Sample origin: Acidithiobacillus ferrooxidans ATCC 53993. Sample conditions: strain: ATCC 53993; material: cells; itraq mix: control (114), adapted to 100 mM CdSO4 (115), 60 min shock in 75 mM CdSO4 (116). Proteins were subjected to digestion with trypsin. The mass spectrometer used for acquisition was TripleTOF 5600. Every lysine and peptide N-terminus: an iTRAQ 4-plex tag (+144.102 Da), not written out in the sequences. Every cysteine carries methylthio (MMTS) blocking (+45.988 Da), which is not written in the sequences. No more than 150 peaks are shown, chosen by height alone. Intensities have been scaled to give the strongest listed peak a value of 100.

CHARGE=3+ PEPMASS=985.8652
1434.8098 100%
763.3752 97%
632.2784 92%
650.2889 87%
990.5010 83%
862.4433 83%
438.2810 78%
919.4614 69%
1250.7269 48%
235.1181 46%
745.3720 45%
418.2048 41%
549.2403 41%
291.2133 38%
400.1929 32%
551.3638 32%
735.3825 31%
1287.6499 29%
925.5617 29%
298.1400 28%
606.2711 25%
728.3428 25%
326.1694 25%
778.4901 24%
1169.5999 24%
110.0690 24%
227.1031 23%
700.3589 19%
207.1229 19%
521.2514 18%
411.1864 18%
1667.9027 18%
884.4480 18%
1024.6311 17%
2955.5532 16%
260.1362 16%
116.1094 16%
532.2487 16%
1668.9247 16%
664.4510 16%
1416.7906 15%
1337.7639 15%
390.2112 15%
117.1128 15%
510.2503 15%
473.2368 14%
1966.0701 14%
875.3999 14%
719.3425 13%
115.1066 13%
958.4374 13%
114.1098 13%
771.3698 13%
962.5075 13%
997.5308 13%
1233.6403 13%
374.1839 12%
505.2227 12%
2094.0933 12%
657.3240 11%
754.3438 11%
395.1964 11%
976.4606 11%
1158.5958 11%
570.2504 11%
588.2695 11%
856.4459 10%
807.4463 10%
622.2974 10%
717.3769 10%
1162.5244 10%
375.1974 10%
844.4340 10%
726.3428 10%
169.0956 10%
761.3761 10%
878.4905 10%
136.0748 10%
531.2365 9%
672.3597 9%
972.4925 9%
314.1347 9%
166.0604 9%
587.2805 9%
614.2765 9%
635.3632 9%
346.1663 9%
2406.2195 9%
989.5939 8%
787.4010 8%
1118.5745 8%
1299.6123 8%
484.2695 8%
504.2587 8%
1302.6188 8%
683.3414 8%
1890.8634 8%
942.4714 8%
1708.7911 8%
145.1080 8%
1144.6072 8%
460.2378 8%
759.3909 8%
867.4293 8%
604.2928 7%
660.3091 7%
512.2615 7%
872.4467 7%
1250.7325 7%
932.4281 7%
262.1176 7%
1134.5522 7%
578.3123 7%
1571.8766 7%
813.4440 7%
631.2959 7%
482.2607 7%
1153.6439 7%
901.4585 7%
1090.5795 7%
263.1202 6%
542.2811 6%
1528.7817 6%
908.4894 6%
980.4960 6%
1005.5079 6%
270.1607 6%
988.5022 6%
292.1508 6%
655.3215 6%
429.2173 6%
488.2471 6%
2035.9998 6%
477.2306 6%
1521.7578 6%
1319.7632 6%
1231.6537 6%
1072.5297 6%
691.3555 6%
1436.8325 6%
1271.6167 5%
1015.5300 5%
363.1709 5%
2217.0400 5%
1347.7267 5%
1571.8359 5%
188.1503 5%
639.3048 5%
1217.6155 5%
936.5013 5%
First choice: DGTMTLVGAPAEPHPSPEVFNLIFK
Posterior probability: 99%
Molecular formula: C130[13C]6H211N31[15N]2O38S
Calculated monoisotopic mass: 2954.5456 Da
Precursor mass error: +9.5 ppm
Intensity explained: 67%
Neutral mass: 2954.574 Da
Marked peaks:
Imm-H: 110.0690
tag reporter: 114.1098
tag reporter: 115.1066
tag reporter: 116.1094
tag reporter: 117.1128
intact tag: 145.1080
AP internal: 169.0956
PH-CO internal: 207.1229
EP internal: 227.1031
PH internal: 235.1181
b1: 260.1362
FN internal: 262.1176
y1: 291.2133
PAE internal: 298.1400
SPE internal: 314.1347
PEV internal: 326.1694
a3: 390.2112
b3-H2O: 400.1929
PSPE internal: 411.1864
b3: 418.2048
y2: 438.2810
PEVF internal: 473.2368
a4: 521.2514
b4-H2O: 531.2365
PAEPH internal: 532.2487
b4: 549.2403
y3: 551.3638
PEVFN internal: 587.2805
a5: 622.2974
b5-H2O: 632.2784
b5: 650.2889
PSPEVF internal: 657.3240
y4: 664.4510
a6: 735.3825
b6-H2O: 745.3720
b14(2+): 761.3761
b6: 763.3752
y5: 778.4901
b7-H2O: 844.4340
b7: 862.4433
b8-H2O: 901.4585
b8: 919.4614
y6: 925.5617
a9: 962.5075
b9-H2O: 972.4925
b9: 990.5010
y7: 1024.6311
y20(2+): 1153.6439
b11: 1158.5958
y9: 1250.7269
b12: 1287.6499
y10-H2O: 1319.7632
y10: 1337.7639
y11-H2O: 1416.7906
y11: 1434.8098
b14: 1521.7578
y12: 1571.8766
y16: 1966.0701
y18: 2094.0933
p: 2955.5532